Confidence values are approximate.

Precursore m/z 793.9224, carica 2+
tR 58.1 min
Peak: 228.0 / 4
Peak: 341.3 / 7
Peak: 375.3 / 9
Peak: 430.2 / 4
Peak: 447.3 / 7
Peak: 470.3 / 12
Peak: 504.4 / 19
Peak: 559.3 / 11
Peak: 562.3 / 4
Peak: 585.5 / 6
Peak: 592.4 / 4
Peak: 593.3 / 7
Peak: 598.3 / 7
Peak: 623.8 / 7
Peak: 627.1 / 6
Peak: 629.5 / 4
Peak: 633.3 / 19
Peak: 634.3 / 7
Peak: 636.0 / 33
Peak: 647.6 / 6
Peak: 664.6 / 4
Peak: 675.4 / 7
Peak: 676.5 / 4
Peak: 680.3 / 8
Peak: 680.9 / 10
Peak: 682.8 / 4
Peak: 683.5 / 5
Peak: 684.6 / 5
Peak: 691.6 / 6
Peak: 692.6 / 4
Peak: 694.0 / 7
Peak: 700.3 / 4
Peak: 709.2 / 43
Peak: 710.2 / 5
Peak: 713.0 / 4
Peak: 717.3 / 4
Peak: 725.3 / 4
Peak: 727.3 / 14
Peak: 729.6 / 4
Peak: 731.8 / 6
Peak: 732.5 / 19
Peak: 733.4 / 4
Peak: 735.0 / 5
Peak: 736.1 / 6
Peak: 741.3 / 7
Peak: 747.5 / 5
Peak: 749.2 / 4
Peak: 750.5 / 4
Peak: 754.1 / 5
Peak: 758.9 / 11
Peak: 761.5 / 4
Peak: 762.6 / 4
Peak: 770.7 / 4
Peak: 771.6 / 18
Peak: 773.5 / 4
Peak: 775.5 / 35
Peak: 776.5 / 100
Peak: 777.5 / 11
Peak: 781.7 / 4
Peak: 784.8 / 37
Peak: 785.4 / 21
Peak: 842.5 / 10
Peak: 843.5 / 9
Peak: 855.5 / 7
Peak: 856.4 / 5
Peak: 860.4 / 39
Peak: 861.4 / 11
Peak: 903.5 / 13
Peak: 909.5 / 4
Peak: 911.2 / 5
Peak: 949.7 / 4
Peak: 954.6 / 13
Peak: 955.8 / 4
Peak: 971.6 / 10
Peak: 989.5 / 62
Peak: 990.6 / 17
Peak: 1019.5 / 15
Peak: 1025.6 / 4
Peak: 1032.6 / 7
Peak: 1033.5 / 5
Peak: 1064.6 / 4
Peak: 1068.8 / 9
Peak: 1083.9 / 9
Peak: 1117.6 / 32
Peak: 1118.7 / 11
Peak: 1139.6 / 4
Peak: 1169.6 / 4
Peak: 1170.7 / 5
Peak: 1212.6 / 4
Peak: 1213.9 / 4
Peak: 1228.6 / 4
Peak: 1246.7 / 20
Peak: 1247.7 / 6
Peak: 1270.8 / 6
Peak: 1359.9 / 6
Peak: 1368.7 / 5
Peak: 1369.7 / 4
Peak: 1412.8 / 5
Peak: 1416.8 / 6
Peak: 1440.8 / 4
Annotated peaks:
b3+	341.3
y3+	375.3
b4+	470.3
y4+	504.4
y9++	559.3
y10++	623.8
y5+	633.3
y5+ isotope	634.3
y11++	680.3
y12++	709.2
y6+	732.5
y6+ isotope	733.4
prec-H2O++	784.8
y7-H2O+	842.5
b7+	855.5
y7+	860.4
y7+ isotope	861.4
b8+	954.6
y8-H2O+	971.6
y8+	989.5
y8+ isotope	990.6
y9+	1117.6
y9+ isotope	1118.7
y10-H2O+	1228.6
y10+	1246.7
y10+ isotope	1247.7
b12+	1412.8
y12+	1416.8
Rank 1: [+57.0215]-LGLEKEQVEESIR
Confidence: 0.85
Modified residues: carbamidomethylation on the N-terminus
Formula: C67H115N19O25
Theoretical neutral mass: 1585.8312 Da
Precursor error: -0.6 ppm
Share of listed intensity explained: 44%
Bond coverage: 11 of 12
Observed mass: 1585.830 Da
Order taken from the database: S11-I12

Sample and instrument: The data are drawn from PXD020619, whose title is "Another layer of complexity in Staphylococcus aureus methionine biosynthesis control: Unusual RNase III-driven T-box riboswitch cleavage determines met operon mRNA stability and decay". Taxon: Staphylococcus aureus subsp. aureus str. Newman. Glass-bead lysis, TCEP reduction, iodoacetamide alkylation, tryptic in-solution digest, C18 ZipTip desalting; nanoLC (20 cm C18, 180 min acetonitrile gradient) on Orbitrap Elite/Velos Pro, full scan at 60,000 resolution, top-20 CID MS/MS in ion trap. Conditions of this sample: strain: Newman; material: cells; medium: chemically defined medium without methionine; treatment: methionine addition after methionine deprivation; dose: 10 mM methionine; time: 240 min after methionine addition; method: Orbitrap Elite, label-free. The digestion used trypsin. Peptide fragmentation: CID. Fragments were measured at unit resolution, so match them within 0.5 m/z.